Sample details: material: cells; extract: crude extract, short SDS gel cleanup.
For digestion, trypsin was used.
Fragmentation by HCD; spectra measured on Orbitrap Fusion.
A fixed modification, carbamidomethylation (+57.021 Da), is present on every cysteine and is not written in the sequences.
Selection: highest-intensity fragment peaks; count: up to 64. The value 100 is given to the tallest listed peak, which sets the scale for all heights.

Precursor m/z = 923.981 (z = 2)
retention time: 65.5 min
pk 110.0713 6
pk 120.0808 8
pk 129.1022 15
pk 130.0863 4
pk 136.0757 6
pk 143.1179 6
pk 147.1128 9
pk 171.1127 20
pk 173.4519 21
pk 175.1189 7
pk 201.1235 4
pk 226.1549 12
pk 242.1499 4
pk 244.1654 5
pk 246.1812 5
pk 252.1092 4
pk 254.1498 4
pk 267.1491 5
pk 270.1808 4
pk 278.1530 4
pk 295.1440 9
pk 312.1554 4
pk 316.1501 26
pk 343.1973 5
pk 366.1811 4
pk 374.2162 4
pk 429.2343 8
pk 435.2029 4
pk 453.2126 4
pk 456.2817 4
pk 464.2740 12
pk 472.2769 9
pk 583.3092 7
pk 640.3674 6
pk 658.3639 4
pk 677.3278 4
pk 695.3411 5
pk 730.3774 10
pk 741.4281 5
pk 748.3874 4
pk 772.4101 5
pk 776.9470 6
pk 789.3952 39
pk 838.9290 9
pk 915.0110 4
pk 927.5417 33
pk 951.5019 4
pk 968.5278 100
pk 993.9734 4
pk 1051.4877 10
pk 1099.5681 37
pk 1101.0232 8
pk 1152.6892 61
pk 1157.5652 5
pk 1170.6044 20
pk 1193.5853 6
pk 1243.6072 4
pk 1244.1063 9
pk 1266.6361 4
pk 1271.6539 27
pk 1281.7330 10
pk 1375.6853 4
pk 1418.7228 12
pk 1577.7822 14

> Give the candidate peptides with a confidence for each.
  SDLLFTAMPVNGAGVAQR 0.98

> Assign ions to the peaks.
ion	m/z
immonium F	120.0808
y1	175.1189
b3	316.1501
y3	374.2162
b4	429.2343
y7	658.3639
b7-H2O	730.3774
b7	748.3874
y8	772.4101
y10-NH3	951.5019
y10	968.5278
y11	1099.5681
y12	1170.6044
y13	1271.6539
y14	1418.7228

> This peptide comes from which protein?
Porin (SMUL_3013, A0AA86DZD5, Sulfurospirillum multivorans), residues 302 to 319.